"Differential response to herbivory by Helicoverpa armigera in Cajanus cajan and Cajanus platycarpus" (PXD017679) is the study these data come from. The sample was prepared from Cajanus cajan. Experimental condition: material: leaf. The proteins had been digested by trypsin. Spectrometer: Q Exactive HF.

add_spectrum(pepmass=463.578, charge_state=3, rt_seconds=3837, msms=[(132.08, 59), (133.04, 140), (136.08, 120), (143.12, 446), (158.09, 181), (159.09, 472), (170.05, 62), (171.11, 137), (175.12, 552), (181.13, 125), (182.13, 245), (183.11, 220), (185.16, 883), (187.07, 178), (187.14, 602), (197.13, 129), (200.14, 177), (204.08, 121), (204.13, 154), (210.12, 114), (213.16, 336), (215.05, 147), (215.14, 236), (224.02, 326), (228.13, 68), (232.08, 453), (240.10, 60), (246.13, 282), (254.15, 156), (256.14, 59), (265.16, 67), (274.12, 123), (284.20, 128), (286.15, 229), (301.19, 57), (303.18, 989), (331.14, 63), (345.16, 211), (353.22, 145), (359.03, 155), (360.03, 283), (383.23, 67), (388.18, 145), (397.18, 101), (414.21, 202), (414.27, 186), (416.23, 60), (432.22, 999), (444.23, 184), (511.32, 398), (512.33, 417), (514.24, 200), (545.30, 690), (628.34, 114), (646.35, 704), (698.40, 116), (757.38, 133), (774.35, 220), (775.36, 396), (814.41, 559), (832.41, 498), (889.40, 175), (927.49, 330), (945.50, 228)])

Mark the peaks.
175.12 is y1+, 303.18 is y2+, 432.22 is y3+, 545.30 is y4+, 646.35 is y5+, 832.41 is y7+, 945.50 is y8+, 213.16 is b2+, 284.20 is b3+, 444.23 is b4+, 158.09 is y1-NH3+, 286.15 is y2-NH3+, 414.21 is y3-H2O+, 628.34 is y5-H2O+, 757.38 is y6-H2O+, 814.41 is y7-H2O+, 927.49 is y8-H2O+, 185.16 is a2+, 416.23 is a4+, 143.12 is IG-CO internal, 171.11 is IG internal, 187.07 is GE internal, 187.14 is TL-CO internal, 197.13 is TL-H2O internal, 204.08 is AC(cam)-CO internal, 215.14 is TL internal, 232.08 is AC(cam) internal, 246.13 is C(cam)I-CO internal, 274.12 is C(cam)I internal, 331.14 is C(cam)IG internal, 345.16 is IAC(cam) internal, 133.04 is imm C(cam)

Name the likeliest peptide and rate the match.
VIAC(cam)IGETLEQR [99%]

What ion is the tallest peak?
The annotation at m/z 432.22 is y3+, which stands for the last 3 residues (EQR), charge 1+.

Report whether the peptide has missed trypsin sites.
Missed sites: 0.